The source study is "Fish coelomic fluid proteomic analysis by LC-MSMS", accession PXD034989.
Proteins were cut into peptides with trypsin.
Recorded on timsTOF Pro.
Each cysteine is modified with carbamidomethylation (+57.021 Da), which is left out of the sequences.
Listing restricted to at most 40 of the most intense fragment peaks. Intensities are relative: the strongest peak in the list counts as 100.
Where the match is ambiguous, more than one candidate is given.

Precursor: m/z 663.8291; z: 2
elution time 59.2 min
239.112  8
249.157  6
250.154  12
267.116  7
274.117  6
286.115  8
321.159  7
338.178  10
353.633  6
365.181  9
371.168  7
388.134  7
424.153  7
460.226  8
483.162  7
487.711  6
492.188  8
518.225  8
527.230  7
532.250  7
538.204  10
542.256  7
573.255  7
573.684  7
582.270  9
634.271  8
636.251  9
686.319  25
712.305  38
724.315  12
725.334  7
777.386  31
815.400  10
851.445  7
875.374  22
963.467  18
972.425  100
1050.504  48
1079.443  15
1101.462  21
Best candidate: YISWINNAMSK
Conf.: 0.90
Calculated mass: 1325.6438 Da
Explained intensity: 21%
Cleavages seen: 4 of 10
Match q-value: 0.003
Precursor neutral mass: 1325.644 Da
Matched peaks: a2 (249.157), y3 (365.181), b4-H2O (532.250), b6 (777.386), y8 (963.467), y9 (1050.504)
Probably co-isolated: LLEPYMQDYR, charge 2, m/z 664.32; its peaks: y5 (712.305), y6 (875.374), y7 (972.425), y8 (1101.462)